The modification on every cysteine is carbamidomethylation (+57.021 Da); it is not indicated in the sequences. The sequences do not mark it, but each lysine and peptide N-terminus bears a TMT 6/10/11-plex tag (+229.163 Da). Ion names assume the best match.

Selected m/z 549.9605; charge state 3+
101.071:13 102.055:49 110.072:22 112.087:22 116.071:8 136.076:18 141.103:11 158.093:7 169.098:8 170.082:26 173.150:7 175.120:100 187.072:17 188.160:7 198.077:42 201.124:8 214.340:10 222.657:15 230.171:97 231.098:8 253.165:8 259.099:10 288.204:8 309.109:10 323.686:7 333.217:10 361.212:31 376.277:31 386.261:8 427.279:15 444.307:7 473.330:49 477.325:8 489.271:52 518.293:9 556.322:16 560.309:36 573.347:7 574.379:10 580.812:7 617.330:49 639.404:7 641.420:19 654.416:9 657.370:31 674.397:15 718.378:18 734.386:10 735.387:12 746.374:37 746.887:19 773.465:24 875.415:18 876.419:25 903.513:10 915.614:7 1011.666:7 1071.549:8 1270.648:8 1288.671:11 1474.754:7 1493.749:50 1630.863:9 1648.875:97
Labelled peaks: Imm-Q 101.071, Imm-E 102.055, Imm-R-NH3 112.087, y1-NH3 158.093, y1 175.120, y3 2+ 222.657, tag ion 230.171, a1 333.217, b1 361.212, y3-NH3 427.279, y3 444.307, b2 489.271, y4-NH3 556.322, b3 560.309, y4 573.347, b4 617.330, y5-NH3 657.370, y5 674.397, a5 718.378, b5 746.374, y6 773.465, b6 875.415, y9-NH3 1071.549, y11-NH3 1270.648
Hits: {"MQAGEEVTELRR": "99%"}
Mods: only the fixed ones; Theoretical neutral mass: 1646.8613 Da; Matched intensity: 51%; Bonds covered: 10 of 11; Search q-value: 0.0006; Organism: Homo sapiens; Measured neutral mass: 1646.860 Da; Residues the ladder does not order: L10-R11

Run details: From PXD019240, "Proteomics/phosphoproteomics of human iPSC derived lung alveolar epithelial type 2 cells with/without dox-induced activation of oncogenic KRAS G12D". The specimen is from Homo sapiens. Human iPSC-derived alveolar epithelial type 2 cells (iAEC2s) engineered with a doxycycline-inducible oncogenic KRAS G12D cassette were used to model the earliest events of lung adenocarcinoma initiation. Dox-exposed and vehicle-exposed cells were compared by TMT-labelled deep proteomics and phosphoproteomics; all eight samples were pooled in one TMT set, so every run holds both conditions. Sample conditions: strain: iPSC line with NKX2-1 GFP and SFTPC tdTomato reporters; material: iPSC-derived alveolar epithelial type 2 cells; genotype: doxycycline-inducible KRAS G12D in AAVS1; extract: whole proteome; tmt mix: doxycycline vs vehicle. Digestion was done with trypsin. The experiment used Q Exactive HF-X as its mass spectrometer. Note that fragments of known charge are reported as if singly charged.